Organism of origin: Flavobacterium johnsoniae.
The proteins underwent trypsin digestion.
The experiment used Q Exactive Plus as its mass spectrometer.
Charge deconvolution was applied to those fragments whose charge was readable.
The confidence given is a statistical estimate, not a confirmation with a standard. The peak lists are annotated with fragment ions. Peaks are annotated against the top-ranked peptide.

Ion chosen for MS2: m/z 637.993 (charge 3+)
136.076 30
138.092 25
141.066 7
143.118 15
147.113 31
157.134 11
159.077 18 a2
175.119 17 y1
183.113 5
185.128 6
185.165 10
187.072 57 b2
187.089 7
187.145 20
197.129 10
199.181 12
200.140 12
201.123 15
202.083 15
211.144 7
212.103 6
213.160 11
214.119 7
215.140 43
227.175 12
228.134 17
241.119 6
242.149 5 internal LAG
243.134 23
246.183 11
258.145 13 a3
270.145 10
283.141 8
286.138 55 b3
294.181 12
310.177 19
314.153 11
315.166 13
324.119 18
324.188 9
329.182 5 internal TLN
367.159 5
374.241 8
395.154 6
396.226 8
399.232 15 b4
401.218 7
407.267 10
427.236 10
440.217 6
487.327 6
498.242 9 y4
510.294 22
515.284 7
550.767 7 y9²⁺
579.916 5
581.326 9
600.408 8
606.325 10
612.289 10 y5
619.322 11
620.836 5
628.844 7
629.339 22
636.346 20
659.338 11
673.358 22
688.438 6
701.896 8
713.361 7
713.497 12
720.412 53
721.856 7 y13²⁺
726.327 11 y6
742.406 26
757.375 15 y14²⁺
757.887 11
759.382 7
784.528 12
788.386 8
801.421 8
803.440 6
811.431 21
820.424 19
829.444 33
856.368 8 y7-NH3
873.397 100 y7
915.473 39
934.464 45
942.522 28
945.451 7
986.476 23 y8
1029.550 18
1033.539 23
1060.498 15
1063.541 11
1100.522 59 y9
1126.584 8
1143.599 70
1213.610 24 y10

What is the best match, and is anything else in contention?
DAVLAGATLNIFNNHADR (confidence 99%)

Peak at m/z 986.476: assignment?
The annotation at m/z 986.476 is y8, which stands for the last 8 residues (IFNNHADR), charge 1+.